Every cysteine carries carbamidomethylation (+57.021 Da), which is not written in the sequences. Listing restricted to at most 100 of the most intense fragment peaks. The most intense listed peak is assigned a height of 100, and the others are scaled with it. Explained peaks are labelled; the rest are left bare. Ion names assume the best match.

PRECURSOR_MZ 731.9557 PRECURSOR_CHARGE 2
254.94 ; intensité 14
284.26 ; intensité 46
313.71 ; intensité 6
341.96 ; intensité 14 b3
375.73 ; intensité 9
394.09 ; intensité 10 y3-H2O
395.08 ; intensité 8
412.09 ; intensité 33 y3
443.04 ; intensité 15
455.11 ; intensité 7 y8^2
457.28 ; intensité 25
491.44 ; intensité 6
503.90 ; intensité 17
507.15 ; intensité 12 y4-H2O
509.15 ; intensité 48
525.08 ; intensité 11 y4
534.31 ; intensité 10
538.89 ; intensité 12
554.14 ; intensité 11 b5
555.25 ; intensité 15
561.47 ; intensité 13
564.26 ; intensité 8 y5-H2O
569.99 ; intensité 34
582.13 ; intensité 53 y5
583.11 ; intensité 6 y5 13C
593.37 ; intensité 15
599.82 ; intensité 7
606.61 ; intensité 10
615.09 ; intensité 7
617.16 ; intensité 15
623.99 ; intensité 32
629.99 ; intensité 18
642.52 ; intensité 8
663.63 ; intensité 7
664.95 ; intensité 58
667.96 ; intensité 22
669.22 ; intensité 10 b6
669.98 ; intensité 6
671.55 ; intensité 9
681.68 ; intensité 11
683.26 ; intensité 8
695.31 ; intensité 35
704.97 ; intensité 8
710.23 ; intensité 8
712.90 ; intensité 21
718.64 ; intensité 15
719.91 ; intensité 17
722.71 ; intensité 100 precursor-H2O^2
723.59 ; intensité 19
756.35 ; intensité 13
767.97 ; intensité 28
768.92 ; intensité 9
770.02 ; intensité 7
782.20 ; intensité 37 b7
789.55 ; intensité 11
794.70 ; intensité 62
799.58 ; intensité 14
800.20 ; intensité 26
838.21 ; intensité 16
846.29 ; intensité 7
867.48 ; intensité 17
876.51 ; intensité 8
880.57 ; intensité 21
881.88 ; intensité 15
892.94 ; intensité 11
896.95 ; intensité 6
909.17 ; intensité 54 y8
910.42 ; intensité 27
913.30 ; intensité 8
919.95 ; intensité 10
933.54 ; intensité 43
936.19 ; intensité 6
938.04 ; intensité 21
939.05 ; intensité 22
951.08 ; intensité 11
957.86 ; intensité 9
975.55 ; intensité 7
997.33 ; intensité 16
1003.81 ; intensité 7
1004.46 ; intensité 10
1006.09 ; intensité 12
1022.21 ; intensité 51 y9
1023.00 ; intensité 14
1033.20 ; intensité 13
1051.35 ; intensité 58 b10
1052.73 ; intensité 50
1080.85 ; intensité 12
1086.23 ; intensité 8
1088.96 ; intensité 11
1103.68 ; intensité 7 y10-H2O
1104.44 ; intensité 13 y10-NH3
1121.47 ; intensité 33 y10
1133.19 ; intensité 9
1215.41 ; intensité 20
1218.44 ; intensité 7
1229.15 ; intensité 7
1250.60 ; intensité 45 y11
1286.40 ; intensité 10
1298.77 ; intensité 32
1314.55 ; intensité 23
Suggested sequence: VLEVLDLVGLKHK - very strong
Monoisotopic mass: 1461.8919 Da; Matched intensity: 30%; Backbone bonds with an ion: 9 of 12; Source protein: Cell division ATP-binding protein FtsE (ftsE, A0A2T5IMJ0); Organism: Trichococcus patagoniensis; Precursor neutral mass: 1461.897 Da; Order taken from the database: V1-L2, K11-K13

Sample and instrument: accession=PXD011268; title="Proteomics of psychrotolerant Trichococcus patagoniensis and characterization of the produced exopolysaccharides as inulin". The sample was taken from Trichococcus patagoniensis. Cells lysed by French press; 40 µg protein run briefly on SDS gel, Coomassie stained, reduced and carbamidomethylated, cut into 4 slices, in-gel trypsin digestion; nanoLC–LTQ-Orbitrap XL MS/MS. Experimental condition: strain: DSM 18806T; material: cells; treatment: growth at 30 °C; extract: French press lysate, in-gel tryptic digest; fraction: gel slice c. Protease for the digest: trypsin. Note that fragmentation was by CID. The fragment scans are low resolution (about ±0.5 m/z).